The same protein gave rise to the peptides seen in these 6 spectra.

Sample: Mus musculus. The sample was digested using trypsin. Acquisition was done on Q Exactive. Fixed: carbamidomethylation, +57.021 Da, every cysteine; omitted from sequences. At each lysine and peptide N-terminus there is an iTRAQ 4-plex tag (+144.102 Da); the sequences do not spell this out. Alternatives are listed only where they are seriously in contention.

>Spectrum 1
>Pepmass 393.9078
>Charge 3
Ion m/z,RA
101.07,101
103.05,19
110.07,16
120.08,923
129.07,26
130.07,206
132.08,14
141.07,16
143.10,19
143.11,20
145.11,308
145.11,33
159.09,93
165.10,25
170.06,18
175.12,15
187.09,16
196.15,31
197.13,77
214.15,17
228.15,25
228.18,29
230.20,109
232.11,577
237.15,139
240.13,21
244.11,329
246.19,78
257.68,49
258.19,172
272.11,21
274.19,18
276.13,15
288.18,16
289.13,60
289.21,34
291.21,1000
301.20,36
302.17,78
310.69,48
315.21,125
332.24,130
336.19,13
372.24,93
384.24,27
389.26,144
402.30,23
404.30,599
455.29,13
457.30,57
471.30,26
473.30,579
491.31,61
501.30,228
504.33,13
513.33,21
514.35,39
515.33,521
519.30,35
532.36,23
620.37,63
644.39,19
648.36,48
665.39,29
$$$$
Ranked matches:
1. IGWFQLK (99%)
Fragment annotation: 101.07 (imm(Q)), 120.08 (imm(F)), 145.11 (cleaved tag), 159.09 (imm(W)), 230.20 (a1), 258.19 (b1), 274.19 (y1-NH3), 276.13 (internal FQ), 291.21 (y1), 315.21 (b2), 404.30 (y2), 473.30 (a3), 501.30 (b3), 514.35 (y3-H2O), 515.33 (y3-NH3), 532.36 (y3), 620.37 (a4), 648.36 (b4)

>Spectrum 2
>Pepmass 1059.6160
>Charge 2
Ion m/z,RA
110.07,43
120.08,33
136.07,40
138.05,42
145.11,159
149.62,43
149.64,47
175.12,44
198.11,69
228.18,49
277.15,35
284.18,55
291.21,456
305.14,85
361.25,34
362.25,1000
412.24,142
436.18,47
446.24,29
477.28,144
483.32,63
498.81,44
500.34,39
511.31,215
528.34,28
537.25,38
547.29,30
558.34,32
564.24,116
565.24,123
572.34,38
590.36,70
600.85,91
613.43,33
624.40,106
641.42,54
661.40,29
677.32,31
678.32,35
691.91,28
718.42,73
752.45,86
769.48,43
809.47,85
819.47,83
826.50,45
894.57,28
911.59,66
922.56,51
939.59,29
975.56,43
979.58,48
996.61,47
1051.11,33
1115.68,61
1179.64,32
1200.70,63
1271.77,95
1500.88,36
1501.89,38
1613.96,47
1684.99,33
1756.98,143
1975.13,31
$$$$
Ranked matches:
1. RQVLQGLGFGVTGALDAK (99%)
Fragment annotation: 120.08 (imm(F)), 145.11 (cleaved tag), 291.21 (y1), 362.25 (y2), 412.24 (b2-NH3), 477.28 (y3), 500.34 (a3), 511.31 (b3-NH3), 528.34 (b3), 572.34 (b9++), 590.36 (y4), 600.85 (b10++), 613.43 (a4), 624.40 (b4-NH3), 641.42 (b4), 661.40 (y5), 691.91 (b12-H2O++), 718.42 (y6), 752.45 (b5-NH3), 769.48 (b5), 809.47 (b6-NH3), 819.47 (y7), 826.50 (b6), 911.59 (a7), 922.56 (b7-NH3), 939.59 (b7), 975.56 (y9), 979.58 (b8-NH3), 996.61 (b8), 1051.11 (precursor-NH3++), 1179.64 (y11), 1200.70 (b10), 1756.98 (b16)

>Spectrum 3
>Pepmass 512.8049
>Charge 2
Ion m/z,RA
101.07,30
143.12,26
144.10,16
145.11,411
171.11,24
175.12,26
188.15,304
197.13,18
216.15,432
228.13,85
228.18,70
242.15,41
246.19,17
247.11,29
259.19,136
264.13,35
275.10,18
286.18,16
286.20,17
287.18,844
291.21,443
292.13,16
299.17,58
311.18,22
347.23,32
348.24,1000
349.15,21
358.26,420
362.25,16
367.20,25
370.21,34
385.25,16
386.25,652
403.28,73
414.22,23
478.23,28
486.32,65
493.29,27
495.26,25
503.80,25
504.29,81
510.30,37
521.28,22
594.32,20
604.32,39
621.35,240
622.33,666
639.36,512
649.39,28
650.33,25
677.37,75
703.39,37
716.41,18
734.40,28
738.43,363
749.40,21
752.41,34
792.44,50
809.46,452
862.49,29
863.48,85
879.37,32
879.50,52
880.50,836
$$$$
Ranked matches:
1. AAVQYGK (90%)
Fragment annotation: 101.07 (imm(Q)), 143.12 (internal AV-CO), 145.11 (cleaved tag), 171.11 (internal AV), 188.15 (a1), 216.15 (b1), 228.13 (internal VQ), 259.19 (a2), 264.13 (internal QY-CO), 287.18 (b2), 291.21 (y1), 292.13 (internal QY), 299.17 (internal AVQ), 348.24 (y2), 349.15 (internal QYG), 358.26 (a3), 386.25 (b3), 493.29 (y3-H2O), 503.80 (precursor-H2O++), 504.29 (precursor-NH3++), 621.35 (y4-H2O), 622.33 (y4-NH3), 639.36 (y4), 677.37 (b5), 734.40 (b6), 738.43 (y5), 792.44 (y6-NH3), 809.46 (y6)

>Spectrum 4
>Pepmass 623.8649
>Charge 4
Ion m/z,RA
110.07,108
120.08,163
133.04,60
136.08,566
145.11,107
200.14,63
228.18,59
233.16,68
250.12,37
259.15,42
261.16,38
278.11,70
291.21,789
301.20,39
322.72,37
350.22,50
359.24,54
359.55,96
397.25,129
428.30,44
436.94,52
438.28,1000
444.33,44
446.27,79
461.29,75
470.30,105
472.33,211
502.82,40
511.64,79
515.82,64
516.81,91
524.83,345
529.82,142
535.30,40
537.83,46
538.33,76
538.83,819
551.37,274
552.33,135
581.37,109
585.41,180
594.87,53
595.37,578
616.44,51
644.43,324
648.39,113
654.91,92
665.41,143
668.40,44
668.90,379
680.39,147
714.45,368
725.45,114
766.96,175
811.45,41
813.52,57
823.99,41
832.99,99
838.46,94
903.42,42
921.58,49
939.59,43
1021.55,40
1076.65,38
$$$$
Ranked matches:
1. NLKPPTHLFLTNYNLFK (99%)
Fragment annotation: 110.07 (imm(H)), 120.08 (imm(F)), 136.08 (imm(Y)), 145.11 (cleaved tag), 233.16 (internal LF-CO), 250.12 (internal NY-CO), 259.15 (b1), 261.16 (internal LF), 278.11 (internal NY), 291.21 (y1), 322.72 (b3++), 359.55 (b7+++), 397.25 (b8+++), 438.28 (y2), 446.27 (b9+++), 461.29 (b6-H2O++), 470.30 (b6++), 529.82 (b7-H2O++), 538.83 (b7++), 551.37 (y3), 595.37 (b8++), 616.44 (a3), 644.43 (b3), 648.39 (y4-NH3), 665.41 (y4), 668.90 (b9++), 725.45 (b10++), 766.96 (b11-H2O++), 811.45 (y5-NH3), 823.99 (b12-H2O++), 832.99 (b12++), 921.58 (b6-H2O), 939.59 (b6), 1076.65 (b7)

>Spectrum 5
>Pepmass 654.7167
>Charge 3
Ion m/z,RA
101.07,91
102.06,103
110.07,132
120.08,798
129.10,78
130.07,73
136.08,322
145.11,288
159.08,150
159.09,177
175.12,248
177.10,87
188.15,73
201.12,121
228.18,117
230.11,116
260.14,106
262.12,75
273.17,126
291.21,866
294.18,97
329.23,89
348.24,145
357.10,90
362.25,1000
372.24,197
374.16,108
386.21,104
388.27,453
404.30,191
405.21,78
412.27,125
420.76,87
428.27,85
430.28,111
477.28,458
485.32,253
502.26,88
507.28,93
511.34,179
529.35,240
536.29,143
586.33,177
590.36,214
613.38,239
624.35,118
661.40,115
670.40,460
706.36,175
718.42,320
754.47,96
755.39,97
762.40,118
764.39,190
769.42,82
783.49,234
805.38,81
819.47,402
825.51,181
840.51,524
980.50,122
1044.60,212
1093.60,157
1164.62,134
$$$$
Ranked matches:
1. QVLQGLGFGVTGALDAK (90%)
Fragment annotation: 101.07 (imm(Q)), 120.08 (imm(F)), 145.11 (cleaved tag), 159.08 (internal TG), 201.12 (internal VT), 230.11 (internal TGA), 262.12 (internal GFG), 273.17 (b1), 291.21 (y1), 362.25 (y2), 372.24 (b2), 405.21 (internal FGVT), 477.28 (y3), 485.32 (b3), 590.36 (y4), 613.38 (b4), 661.40 (y5), 670.40 (b5), 718.42 (y6), 783.49 (b6), 819.47 (y7), 840.51 (b7), 1044.60 (b9)

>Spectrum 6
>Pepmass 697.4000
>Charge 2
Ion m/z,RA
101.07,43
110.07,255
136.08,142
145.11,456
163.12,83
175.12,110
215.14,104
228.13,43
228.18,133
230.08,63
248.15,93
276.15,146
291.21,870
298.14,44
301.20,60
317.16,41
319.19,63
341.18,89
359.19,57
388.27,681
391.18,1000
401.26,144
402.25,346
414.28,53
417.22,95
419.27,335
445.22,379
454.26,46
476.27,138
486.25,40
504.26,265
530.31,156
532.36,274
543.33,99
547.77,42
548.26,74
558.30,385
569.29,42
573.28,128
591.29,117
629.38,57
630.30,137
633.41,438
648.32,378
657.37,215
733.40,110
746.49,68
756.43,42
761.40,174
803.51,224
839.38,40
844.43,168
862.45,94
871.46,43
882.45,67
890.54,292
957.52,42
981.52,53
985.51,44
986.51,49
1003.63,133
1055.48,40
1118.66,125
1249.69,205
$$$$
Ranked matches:
1. MDLSGITLQK (99%)
Fragment annotation: 101.07 (imm(Q)), 145.11 (cleaved tag), 215.14 (internal IT), 248.15 (a1), 276.15 (b1), 291.21 (y1), 359.19 (internal SGIT), 391.18 (b2), 401.26 (y2-H2O), 402.25 (y2-NH3), 419.27 (y2), 476.27 (a3), 486.25 (b3-H2O), 504.26 (b3), 532.36 (y3), 573.28 (b4-H2O), 591.29 (b4), 630.30 (b5-H2O), 633.41 (y4), 648.32 (b5), 733.40 (a6), 746.49 (y5), 761.40 (b6), 803.51 (y6), 844.43 (b7-H2O), 862.45 (b7), 890.54 (y7), 957.52 (b8-H2O), 1003.63 (y8), 1118.66 (y9)

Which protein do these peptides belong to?
Serine (or cysteine) peptidase inhibitor, clade A (alpha-1 antiproteinase, antitrypsin), member 16 (Serpina16, D3Z660).

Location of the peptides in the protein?
RQVLQGLGFGVTGALDAK (91-108), QVLQGLGFGVTGALDAK (92-108), AAVQYGK (109-115), NLKPPTHLFLTNYNLFK (191-207), IGWFQLK (240-246), MDLSGITLQK (332-341).

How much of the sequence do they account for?
14% coverage, from 59 of 418 residues.